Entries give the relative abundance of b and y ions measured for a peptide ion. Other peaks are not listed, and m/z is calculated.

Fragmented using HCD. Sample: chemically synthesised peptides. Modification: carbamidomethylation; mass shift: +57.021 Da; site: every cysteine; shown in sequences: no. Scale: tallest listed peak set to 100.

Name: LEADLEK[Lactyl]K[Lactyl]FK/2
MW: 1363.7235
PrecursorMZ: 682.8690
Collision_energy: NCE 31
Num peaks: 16
147.113 28 y1+
243.134 87 b2+
294.181 10 y2+
429.198 29 b4+
468.774 13 y6++
494.297 42 y3+
542.282 6 b5+
561.806 3 y8++
626.327 2 y9++
671.325 1 b6+
694.413 38 y4+
823.456 37 y5+
936.540 28 y6+
1051.567 33 y7+
1122.604 100 y8+
1251.647 11 y9+

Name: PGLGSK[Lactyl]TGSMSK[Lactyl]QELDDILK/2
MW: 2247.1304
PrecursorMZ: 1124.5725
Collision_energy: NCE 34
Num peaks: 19
147.113 95 y1+
155.081 95 b2+
260.197 97 y2+
268.166 38 b3+
325.187 62 b4+
373.281 63 y3+
488.308 51 y4+
603.335 33 y5+
713.383 32 b7+
716.419 56 y6+
766.867 37 b14++
845.461 34 y7+
973.520 35 y8+
988.477 74 b10+
1173.636 37 y9+
1260.668 42 y10+
1275.625 57 b12+
1535.762 87 y13+
1636.810 100 y14+

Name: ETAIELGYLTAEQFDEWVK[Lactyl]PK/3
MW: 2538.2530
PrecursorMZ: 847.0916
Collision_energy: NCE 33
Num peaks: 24
147.113 18 y1+
231.098 6 b2+
244.166 100 y2+
302.135 23 b3+
415.219 15 b4+
444.282 91 y3+
543.350 23 y4+
544.261 9 b5+
657.345 5 b6+
714.367 11 b7+
729.429 21 y5+
858.472 19 y6+
877.430 22 b8+
973.499 36 y7+
990.514 9 b9+
1091.562 2 b10+
1120.567 34 y8+
1162.599 3 b11+
1248.626 16 y9+
1291.642 2 b12+
1377.668 12 y10+
1448.706 11 y11+
1549.753 9 y12+
1662.837 2 y13+

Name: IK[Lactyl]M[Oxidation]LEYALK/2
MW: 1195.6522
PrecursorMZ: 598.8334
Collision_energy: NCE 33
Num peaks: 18
147.113 40 y1+
260.197 28 y2+
312.174 17 y5++
314.207 68 b2+
331.234 28 y3+
352.188 1 b5++
461.243 21 b3+
494.297 39 y4+
542.291 55 y8++
574.327 5 b4+
623.340 27 y5+
703.370 8 b5+
736.424 60 y6+
866.433 6 b6+
883.459 100 y7+
937.470 6 b7+
1050.554 6 b8+
1083.575 39 y8+

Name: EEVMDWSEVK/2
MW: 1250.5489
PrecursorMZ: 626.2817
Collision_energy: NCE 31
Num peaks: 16
147.113 65 y1+
246.181 28 y2+
259.092 100 b2+
324.671 3 y5++
358.161 10 b3+
375.224 34 y3+
462.256 40 y4+
497.239 2 y8++
604.228 6 b5+
648.335 40 y5+
763.362 77 y6+
790.308 5 b6+
877.340 8 b7+
894.403 93 y7+
993.471 38 y8+
1122.514 4 y9+

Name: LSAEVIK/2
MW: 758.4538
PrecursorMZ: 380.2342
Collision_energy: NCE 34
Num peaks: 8
147.113 100 y1+
201.123 37 b2+
260.197 12 y2+
272.160 33 b3+
359.265 40 y3+
488.308 14 y4+
559.345 80 y5+
646.377 8 y6+

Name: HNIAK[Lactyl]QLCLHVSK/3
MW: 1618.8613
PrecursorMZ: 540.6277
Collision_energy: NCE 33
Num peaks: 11
147.113 100 y1+
234.145 26 y2+
252.109 39 b2+
318.677 17 b5++
333.213 15 y3+
365.193 27 b3+
436.230 42 b4+
470.272 19 y4+
636.346 19 b5+
764.405 23 b6+
1150.604 12 b9+

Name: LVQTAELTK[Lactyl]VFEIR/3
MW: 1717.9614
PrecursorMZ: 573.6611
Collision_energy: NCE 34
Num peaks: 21
175.119 28 y1+
213.160 16 b2+
288.203 50 y2+
332.195 3 y5++
341.218 9 b3+
417.246 26 y3+
432.253 4 y6++
442.266 5 b4+
482.777 4 y7++
513.303 6 b5+
564.314 100 y4+
642.346 12 b6+
663.382 88 y5+
755.430 3 b7+
803.446 2 y13++
856.477 2 b8+
863.499 41 y6+
964.546 28 y7+
1077.630 8 y8+
1206.673 5 y9+
1277.710 8 y10+

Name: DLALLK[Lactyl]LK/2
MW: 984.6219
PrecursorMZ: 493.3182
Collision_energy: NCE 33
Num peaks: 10
147.113 13 y1+
229.118 74 b2+
260.197 20 y2+
300.155 27 b3+
413.239 5 b4+
460.313 38 y3+
526.324 2 b5+
573.397 51 y4+
686.481 38 y5+
757.518 100 y6+

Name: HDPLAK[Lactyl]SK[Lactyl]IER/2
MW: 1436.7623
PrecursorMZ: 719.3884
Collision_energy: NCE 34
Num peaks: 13
175.119 17 y1+
253.093 71 b2+
304.162 3 y2+
463.230 2 b4+
534.267 2 b5+
593.346 5 y9++
617.362 2 y4+
704.394 6 y5+
904.510 8 y6+
975.547 16 y7+
1088.631 6 y8+
1185.684 100 y9+
1300.711 14 y10+

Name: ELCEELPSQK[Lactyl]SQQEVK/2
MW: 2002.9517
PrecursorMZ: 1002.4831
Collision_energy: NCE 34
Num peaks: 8
147.113 14 y1+
243.134 12 b2+
503.282 8 y4+
631.341 9 y5+
718.373 14 y6+
918.489 14 y7+
1230.632 100 y10+
1343.717 10 y11+